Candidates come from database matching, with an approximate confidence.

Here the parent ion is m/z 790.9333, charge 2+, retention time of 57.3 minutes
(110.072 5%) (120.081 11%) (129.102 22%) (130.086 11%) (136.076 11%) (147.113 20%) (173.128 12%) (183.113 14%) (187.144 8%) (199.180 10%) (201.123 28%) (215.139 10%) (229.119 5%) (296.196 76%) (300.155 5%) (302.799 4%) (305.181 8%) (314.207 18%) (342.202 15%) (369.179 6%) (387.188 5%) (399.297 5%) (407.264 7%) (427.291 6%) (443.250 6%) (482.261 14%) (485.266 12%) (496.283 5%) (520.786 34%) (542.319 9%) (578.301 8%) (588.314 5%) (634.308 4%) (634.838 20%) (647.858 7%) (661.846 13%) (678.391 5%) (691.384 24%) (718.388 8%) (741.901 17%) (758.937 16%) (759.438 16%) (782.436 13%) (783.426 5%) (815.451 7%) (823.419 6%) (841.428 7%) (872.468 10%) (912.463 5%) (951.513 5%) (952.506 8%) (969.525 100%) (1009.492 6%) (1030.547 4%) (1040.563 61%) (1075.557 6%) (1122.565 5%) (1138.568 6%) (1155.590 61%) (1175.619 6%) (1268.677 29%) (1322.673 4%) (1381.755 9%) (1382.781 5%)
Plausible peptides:
1) VQRGM[+15.9949]VPFVFVGTK (0.60)
2) other (0.40)
Precursor neutral mass: 1579.852 Da
Ion assignments: 129.10 [y1-H2O], 147.11 [y1], 759.44 [precursor-CH4SO^2+ isotope], 758.94 [precursor-CH4SO^2+], 782.44 [precursor-NH3^2+], 130.09 [y1-NH3], 120.08 [imm(F)], 305.18 [y3], 1030.55 [b9]

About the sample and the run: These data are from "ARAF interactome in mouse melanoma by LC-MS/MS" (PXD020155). The sample originates from Mus musculus. The sample: strain: NRAS-mutated mouse melanoma cells; material: cultured melanoma cells; medium: HAM F-12 with 10% fetal bovine serum; extract: anti-ARAF immunoprecipitation, on-bead tryptic digest. Digestion: trypsin. The peptide ions were fragmented by HCD; the mass spectrometer was Q Exactive HF-X.